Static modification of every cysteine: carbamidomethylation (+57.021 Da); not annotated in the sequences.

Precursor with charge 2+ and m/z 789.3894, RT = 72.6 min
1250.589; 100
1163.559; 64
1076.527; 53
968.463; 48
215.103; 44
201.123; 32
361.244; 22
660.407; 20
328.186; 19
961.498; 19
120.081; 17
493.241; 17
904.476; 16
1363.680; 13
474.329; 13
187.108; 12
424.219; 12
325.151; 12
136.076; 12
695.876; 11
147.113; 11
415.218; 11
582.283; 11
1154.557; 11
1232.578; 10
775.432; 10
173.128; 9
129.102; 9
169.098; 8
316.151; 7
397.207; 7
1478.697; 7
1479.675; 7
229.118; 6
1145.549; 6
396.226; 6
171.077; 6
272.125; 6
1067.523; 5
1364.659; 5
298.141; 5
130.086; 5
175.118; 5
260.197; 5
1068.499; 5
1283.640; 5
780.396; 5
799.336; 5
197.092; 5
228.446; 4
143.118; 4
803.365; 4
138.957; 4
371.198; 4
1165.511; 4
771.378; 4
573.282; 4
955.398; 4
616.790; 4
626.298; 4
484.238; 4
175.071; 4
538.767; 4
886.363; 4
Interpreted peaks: y1-H2O at 129.102, y1-NH3 at 130.086, y1 at 147.113, int IS-CO at 173.128, int SS at 175.071, a2 at 187.108, b2-H2O at 197.092, int IS at 201.123, b2 at 215.103, int DI at 229.118, y2 at 260.197, int DIS-H2O at 298.141, int DIS at 316.151, b3 at 328.186, y3 at 361.244, b4-H2O at 397.207, b4 at 415.218, y4 at 474.329, b5-H2O at 484.238, y9++ at 538.767, y10-H2O++ at 573.282, y10++ at 582.283, y11-H2O++ at 616.790, y5 at 660.407, y6 at 775.432, y7 at 904.476, y8 at 961.498, y9 at 1076.527, y10-H2O at 1145.549, y10 at 1163.559, y11-H2O at 1232.578, y11 at 1250.589, y12 at 1363.680, y13 at 1478.697
Call: VDISSN[+0.9840]GEDWITLK
Match confidence: firm
Modifications: deamidation on N6
Mass error: +1.4 ppm
Backbone bonds with an ion: 13 of 13
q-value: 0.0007
From protein: Neuropilin-1 (Nrp1, Q9QWJ9)
Taxon: Rattus norvegicus
Precursor neutral mass: 1576.764 Da

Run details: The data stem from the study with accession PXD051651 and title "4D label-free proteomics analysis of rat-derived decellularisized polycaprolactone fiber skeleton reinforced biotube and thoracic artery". This sample is of Rattus norvegicus origin. Decellularized scaffolds trypsin-digested; peptides separated on EASY-nLC 1000 nano-UHPLC, NSI ionization, analysed label-free (4D) on Orbitrap Exploris 480. The sample: material: decellularized polycaprolactone fiber reinforced biotube. The protein sample was treated with trypsin for digestion. Dissociation method: HCD.